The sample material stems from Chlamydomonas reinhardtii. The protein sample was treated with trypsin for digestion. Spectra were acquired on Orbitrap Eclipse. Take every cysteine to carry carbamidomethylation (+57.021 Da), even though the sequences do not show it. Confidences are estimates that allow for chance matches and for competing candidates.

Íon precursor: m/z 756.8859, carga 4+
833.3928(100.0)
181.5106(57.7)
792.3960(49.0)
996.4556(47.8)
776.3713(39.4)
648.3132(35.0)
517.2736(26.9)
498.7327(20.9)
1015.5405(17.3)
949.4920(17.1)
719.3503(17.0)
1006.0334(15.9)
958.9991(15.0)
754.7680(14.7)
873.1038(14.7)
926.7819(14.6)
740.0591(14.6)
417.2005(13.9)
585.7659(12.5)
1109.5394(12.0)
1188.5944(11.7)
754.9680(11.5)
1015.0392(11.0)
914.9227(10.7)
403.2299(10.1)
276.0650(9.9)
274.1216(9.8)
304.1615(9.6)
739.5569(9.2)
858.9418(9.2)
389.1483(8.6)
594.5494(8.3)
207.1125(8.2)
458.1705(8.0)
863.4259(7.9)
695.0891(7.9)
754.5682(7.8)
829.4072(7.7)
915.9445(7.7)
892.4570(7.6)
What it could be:
1. VKPVTLSVGDSLMICDLSLYGGAMNVER (prob. 90%)
Calculated mass: 3023.5130 Da | Mass error: +0.5 ppm | From protein: Ysc84 actin-binding domain-containing protein (CHLRE_12g541550v5, A0A2K3D6V3)
Labelled peaks: 274.1216 -> int. IC | 276.0650 -> int. CD | 304.1615 -> y2 | 389.1483 -> int. ICD | 403.2299 -> y3 | 417.2005 -> y8++ | 498.7327 -> y9++ | 517.2736 -> y4 | 648.3132 -> y5 | 719.3503 -> y6 | 776.3713 -> y7 | 833.3928 -> y8 | 914.9227 -> y16++ | 949.4920 -> b18-H2O++ | 996.4556 -> y9 | 1006.0334 -> b19-H2O++ | 1015.0392 -> b19++ | 1015.5405 -> b19++ iso1 | 1109.5394 -> y10